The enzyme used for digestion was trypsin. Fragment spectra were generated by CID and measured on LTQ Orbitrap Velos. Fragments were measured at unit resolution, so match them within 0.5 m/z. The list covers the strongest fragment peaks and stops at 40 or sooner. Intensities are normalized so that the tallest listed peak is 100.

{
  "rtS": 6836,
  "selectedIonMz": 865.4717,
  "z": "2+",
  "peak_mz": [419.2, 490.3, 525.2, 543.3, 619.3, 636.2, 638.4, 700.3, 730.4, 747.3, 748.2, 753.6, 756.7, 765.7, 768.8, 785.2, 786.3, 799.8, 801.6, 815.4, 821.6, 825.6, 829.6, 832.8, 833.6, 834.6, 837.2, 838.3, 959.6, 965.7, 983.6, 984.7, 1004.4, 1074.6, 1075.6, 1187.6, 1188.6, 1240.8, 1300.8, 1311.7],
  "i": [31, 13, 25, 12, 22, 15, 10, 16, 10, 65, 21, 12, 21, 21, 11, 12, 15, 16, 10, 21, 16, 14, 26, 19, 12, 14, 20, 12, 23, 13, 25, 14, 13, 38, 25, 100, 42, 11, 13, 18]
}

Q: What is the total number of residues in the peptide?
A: 16 residues.

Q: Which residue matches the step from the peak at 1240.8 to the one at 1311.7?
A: The residue matching the gap of 70.9 is alanine (A), residue mass 71.0.

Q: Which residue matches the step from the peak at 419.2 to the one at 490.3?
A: The spacing comes out at 71.1. That corresponds to alanine (A), residue mass 71.0.

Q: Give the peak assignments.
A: 419.2 -> y4, 490.3 -> y5, 619.3 -> y6, 747.3 -> y7, 959.6 -> y9, 1074.6 -> y10, 1187.6 -> y11, 1300.8 -> y12, 543.3 -> b5, 983.6 -> b9, 1240.8 -> b11, 1311.7 -> b12, 730.4 -> y7-NH3, 525.2 -> b5-H2O, 638.4 -> b6-H2O, 748.2 -> y7+i, 984.7 -> b9+i, 1075.6 -> y10+i, 1188.6 -> y11+i

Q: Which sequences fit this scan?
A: LSQTILDLVQEASNAK
P(correct): 99%
Runners-up: -

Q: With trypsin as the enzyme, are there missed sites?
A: No.